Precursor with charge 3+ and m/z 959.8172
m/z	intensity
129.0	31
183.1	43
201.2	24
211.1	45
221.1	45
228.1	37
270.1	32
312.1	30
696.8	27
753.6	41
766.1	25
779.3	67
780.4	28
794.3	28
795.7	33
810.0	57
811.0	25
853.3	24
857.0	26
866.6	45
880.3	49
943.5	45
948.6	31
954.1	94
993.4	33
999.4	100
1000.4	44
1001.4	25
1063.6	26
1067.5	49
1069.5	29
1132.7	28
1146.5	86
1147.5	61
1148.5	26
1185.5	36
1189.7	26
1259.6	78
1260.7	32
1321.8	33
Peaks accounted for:
999.4: y9
1146.5: y10
1259.6: y11
228.1: b2
794.3: b8
696.8: b13 2+
753.6: b14 2+
810.0: b15 2+
866.6: b16 2+
129.0: y1-H2O
954.1: prec-H2O 3+
1000.4: y9 isotope
1147.5: y10 isotope
1260.7: y11 isotope
Candidate: LNASLSAHPEKDELILFGGEYFNGQK [highly likely]
Modified residues: none | Molecular formula: C130H197N33O41 | Calculated mass: 2876.4345 Da | Mass error: -1.6 ppm | Explained intensity: 46% | Backbone bonds with an ion: 7 of 25 | Source protein: Kelch domain-containing protein 4 (Klhdc4, Q921I2) | Residues whose order the peaks leave open: L1-N2, A3-H8, P9-E13, G18-K26

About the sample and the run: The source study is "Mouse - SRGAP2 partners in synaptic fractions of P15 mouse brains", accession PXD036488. Species: Mus musculus. Sample conditions: strain: Swiss; material: brain synaptic membrane fraction; time: postnatal day 15; extract: co-immunoprecipitation, on-bead tryptic digest. Proteins were cut into peptides with trypsin. The fragmentation method was HCD, and the measurements were made on Orbitrap Fusion. The fragment scans are low resolution (about ±0.5 m/z).